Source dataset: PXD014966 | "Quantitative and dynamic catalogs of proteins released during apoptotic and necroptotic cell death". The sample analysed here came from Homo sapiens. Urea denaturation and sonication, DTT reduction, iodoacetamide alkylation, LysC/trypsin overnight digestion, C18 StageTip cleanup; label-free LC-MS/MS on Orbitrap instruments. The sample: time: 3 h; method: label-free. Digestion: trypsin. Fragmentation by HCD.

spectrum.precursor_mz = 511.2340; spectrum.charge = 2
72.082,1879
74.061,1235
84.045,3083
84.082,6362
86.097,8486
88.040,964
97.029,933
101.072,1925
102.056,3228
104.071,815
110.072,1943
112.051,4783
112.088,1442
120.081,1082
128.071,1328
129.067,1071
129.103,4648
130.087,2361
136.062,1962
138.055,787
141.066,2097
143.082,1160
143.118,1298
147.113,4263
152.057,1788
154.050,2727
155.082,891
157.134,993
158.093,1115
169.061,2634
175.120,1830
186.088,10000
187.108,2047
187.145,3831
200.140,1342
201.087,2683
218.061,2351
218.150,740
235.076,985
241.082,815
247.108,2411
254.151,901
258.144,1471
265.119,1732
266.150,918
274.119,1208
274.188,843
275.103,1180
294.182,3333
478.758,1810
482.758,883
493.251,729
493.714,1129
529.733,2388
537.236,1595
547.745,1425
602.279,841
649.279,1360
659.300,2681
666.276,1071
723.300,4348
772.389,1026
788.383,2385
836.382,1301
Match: ANLGENM(ox)EK (firm)
Modifications: oxidation on M7 | Molecular formula: C40H68N12O17S | Calculated mass: 1020.4546 Da | Matched intensity: 45% | Backbone bonds with an ion: 5 of 8 | Protein: Cytoskeleton-associated protein 2 (CKAP2, Q8WWK9) | Residues: 514-522 | Taxon: Homo sapiens
Interpreted peaks:
ion	m/z
y1	147.11
y4	537.24
y5	666.28
y6	723.30
y7	836.38
b2	186.09
y1-H2O	129.10
y1-NH3	130.09
y2-H2O	258.14
y5-CH4SO	602.28
y6-CH4SO	659.30
y7-CH4SO	772.39
b2-NH3	169.06
a2	158.09
imm(E-H2O)	84.05
imm(K-NH3)	84.08
imm(L/I)	86.10
imm(E)	102.06